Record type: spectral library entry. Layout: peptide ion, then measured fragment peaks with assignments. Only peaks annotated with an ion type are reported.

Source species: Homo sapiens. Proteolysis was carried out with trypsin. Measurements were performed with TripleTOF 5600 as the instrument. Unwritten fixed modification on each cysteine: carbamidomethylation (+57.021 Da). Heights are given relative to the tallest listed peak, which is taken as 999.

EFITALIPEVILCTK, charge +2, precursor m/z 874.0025
86.097: 349 Imm-L/I, 249.121: 915 a2, 277.120: 985 b2
286.179: 559 int(ITA), 408.197: 490 y3, 439.262: 349 int(IPEV)
473.246: 349 b4-H2O, 544.281: 776 b5-H2O, 675.376: 719 b6
733.435: 421 y6, 959.539: 999 y8, 1072.632: 360 y9
1185.692: 490 y10, 1357.800: 527 y12
Posterior probability: 0.99

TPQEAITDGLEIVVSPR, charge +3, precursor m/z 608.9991
86.095: 903 Imm-L/I, 255.148: 246 y2-NH3, 359.206: 770 y3
426.198: 273 int(PQEA), 458.268: 999 y4, 527.252: 243 b5
539.285: 243 int(PQEAI), 640.329: 673 b6, 670.437: 706 y6
799.461: 375 y7, 856.402: 336 b8, 913.418: 367 b9
1008.505: 221 b10-H2O, 1155.553: 649 b11, 1268.653: 251 b12
Posterior probability: 0.98

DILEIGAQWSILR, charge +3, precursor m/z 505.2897
201.123: 739 a2, 288.199: 304 y2, 342.204: 291 b3
471.251: 398 b4, 488.310: 999 y4, 674.401: 903 y5
712.391: 517 b7, 785.443: 368 y6-NH3, 930.514: 641 y8
1043.600: 374 y9
Posterior probability: 0.99

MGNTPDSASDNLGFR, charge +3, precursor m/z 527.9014
86.097: 330 Imm-L/I, 175.120: 335 y1, 305.165: 235 y2-NH3
379.207: 808 y3, 404.155: 376 b4, 492.299: 999 y4
606.342: 615 y5, 616.232: 261 b6, 685.273: 427 b7-H2O
791.382: 201 y7-NH3, 808.383: 628 y7, 966.468: 330 y9
Posterior probability: 0.99